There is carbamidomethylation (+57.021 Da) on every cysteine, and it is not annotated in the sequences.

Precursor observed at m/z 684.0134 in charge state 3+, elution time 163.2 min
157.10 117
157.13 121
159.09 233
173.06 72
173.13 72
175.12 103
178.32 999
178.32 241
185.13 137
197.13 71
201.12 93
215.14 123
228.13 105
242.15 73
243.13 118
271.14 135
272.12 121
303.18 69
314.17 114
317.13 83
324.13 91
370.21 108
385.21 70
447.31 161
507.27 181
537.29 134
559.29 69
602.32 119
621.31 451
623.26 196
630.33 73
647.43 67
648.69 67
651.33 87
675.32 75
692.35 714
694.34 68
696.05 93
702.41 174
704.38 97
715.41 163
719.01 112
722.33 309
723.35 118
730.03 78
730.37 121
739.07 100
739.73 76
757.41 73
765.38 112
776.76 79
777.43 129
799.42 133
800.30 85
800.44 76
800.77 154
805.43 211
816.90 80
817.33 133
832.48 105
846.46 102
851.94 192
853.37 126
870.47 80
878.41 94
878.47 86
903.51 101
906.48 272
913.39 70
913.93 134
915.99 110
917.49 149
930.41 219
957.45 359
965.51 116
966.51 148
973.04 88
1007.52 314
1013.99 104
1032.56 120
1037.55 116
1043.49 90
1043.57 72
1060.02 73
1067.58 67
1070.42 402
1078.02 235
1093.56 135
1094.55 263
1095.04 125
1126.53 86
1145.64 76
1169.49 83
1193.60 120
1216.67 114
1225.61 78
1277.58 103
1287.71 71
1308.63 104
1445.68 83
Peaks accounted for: y7 at 692.35 | y6 at 621.31 | y10 at 1007.52 | y9 at 906.48 | imm. W at 159.09 | b9 at 930.41 | y8 at 805.43 | y5 at 507.27 | b8 at 817.33 | y12-17 at 1216.67 | y1 at 175.12 | b10 at 1043.49 | b11-18 at 1126.53 | b8-17 at 800.30 | int(NMA) at 317.13 | y7-17 at 675.32 | y13-17 at 1287.71 | b9-17 at 913.39 | y3 at 303.18
Assignment: AGWGENMALITTLANGFGAR 99%
Modified residues: none
Molecular formula: C90H140N26O27S
Calculated monoisotopic mass: 2049.0102 Da
Cleavages seen: 10 of 19
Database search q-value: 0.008
Precursor neutral mass: 2049.018 Da
Order not shown by the fragments: A1-A8, G16-F17, G18-A19

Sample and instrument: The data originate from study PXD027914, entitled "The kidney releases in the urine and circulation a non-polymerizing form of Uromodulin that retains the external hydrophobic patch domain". Conditions of this sample: organism: Homo sapiens; method: Orbitrap Fusion Lumos, trypsin digest, EThcD. Proteins were subjected to digestion with trypsin. Spectra were acquired by HCD fragmentation.